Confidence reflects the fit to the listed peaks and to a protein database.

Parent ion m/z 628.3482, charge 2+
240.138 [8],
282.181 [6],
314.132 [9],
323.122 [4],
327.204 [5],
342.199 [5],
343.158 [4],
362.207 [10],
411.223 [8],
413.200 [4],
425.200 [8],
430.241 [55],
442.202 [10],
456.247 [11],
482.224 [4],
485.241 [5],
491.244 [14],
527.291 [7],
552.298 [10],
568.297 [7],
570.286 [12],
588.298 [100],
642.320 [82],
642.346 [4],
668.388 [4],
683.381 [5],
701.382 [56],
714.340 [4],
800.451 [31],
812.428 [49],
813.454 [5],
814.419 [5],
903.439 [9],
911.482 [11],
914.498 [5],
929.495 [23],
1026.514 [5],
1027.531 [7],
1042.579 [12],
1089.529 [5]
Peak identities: y3+ +SQK 362.207 | y4+ +E 491.244 | y5+ +P 588.298 | y6+ +L 701.382 | y7+ +V 800.451 | y8+ +E 929.495 | y9+ +I 1042.579 | b3+ +VNI 327.204 | b4+ +E 456.247 | y5-H2O+ 570.286 | y6-H2O+ 683.381 | y8-H2O+ 911.482 | int(PES) 314.132 | int(IEV) 342.199
Possible sequences:
- VNIEVLPESQK, probability 0.99
Mods: none; Formula: C55H94N14O19; Monoisotopic mass: 1254.6820 Da; Bond coverage: 7 of 10; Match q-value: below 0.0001; Source protein: Uncharacterized protein PYUK71.03c (SPAPYUK71.03c, Q9UT00); Residues: 861-871; Observed mass: 1254.682 Da; Order not shown by the fragments: V1-N2, S9-K11

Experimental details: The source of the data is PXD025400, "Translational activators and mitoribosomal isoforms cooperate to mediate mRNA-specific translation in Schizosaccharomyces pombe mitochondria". organism=Schizosaccharomyces pombe 927. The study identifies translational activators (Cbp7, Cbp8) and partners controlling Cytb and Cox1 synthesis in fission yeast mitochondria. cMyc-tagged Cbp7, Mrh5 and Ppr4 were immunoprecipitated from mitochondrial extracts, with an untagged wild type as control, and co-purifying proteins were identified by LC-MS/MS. Sample conditions: material: mitochondria; extract: anti-cMyc immunoprecipitate. Enzyme used for proteolysis: trypsin. The measurements were made on timsTOF Pro.